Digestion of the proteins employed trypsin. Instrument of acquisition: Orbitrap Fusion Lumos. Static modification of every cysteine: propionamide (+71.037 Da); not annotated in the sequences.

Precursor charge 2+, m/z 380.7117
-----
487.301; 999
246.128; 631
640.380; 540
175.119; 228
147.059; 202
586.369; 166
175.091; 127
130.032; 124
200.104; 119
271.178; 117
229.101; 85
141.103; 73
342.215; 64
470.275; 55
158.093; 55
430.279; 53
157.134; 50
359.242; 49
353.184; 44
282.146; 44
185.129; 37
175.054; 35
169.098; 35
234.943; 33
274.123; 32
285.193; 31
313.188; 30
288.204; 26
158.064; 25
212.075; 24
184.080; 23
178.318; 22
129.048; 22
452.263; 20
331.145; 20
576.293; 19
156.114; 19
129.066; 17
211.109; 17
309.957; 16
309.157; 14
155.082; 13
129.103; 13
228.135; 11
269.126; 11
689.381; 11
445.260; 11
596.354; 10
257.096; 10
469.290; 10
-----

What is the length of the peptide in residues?
A total of 7 residues.

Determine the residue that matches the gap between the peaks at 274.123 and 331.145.
Gap of 57.022 observed, consistent with residue mass 57.021 for glycine (G).

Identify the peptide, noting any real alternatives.
CVGAALR - near certain, 99%

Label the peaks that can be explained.
* 129.07 = int(GA)
* 147.06 = a1
* 157.13 = int(AL-CO)
* 158.09 = y1-NH3
* 175.12 = y1
* 185.13 = int(AL)
* 200.10 = int(GAA)
* 228.14 = int(VGA)
* 246.13 = a2
* 271.18 = y2-NH3
* 274.12 = b2
* 288.20 = y2
* 313.19 = int(GAAL)
* 331.15 = b3
* 342.22 = y3-NH3
* 359.24 = y3
* 430.28 = y4
* 470.28 = y5-NH3
* 487.30 = y5
* 586.37 = y6

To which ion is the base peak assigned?
It is y5 at m/z 487.301: the last 5 residues (GAALR), charge 1+.

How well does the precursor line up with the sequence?
From the calculated m/z, 380.7103, an error of +3.6 ppm follows.

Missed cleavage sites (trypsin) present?
Missed cleavages: none.

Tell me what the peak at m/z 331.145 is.
The annotation at m/z 331.145 is b3, which stands for the first 3 residues (CVG), charge 1+.